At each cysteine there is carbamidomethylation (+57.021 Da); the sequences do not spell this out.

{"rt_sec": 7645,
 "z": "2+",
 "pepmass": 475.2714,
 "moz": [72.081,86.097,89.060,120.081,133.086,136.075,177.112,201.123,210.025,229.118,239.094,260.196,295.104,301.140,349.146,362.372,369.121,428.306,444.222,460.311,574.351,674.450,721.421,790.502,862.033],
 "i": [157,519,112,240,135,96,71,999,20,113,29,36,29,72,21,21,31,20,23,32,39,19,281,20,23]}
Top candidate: DIFNSLLK (99%)
Modifications: none
Precursor error: +0.2 ppm
Species: Caenorhabditis elegans
Stretches of unproven order: D1-I2, S5-L6, L7-K8
Peak annotations:
immonium L/I	86.097
immonium F	120.081
a(2)	201.123
b(2)	229.118
y(2)	260.196
y(4)	460.311
y(5)	574.351
y(6)	721.421

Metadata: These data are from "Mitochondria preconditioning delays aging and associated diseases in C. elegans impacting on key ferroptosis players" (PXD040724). The sample derives from Caenorhabditis elegans. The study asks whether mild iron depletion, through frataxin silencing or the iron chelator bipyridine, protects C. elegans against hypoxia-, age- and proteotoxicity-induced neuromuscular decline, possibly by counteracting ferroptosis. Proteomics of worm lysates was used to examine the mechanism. About 4000 worms per sample lysed with a TissueLyser II, in-solution tryptic digestion, micro-SPE clean-up, LC-MS/MS on a Q Exactive. Sample conditions: material: whole worms; extract: tryptic digest of worm lysate. The protease used was trypsin. The measurements were made on Q Exactive.